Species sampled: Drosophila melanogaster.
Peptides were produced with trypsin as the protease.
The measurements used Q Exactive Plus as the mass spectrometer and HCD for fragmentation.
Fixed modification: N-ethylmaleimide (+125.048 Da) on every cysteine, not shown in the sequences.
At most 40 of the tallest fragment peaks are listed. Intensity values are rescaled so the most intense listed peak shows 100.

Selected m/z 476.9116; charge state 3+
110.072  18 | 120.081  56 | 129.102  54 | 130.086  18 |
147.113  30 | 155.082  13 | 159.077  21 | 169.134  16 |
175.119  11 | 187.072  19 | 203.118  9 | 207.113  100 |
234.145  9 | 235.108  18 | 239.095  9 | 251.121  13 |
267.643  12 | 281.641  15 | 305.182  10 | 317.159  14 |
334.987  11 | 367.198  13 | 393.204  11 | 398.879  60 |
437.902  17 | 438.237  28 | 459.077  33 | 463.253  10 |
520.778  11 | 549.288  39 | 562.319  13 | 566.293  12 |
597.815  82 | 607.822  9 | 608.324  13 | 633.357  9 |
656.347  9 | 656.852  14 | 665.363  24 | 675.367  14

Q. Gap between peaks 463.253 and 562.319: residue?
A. The separation is 99.066, consistent with valine (V) at residue mass 99.068.

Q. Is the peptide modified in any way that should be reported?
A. No, none to report.

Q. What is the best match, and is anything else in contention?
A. SFPGVGNHAVASASK
Estimated confidence: 0.99
Also possible: none

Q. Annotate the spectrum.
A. 110.072 [imm(H)] | 120.081 [imm(F)] | 129.102 [y1-18] | 130.086 [y1-17] | 147.113 [y1] | 155.082 [internal PG] | 159.077 [internal AS] | 207.113 [a2] | 234.145 [y2] | 235.108 [b2] | 305.182 [y3] | 398.879 [y13^3] | 463.253 [y5] | 520.778 [y11^2] | 549.288 [y12^2] | 562.319 [y6] | 597.815 [y13^2] | 633.357 [y7]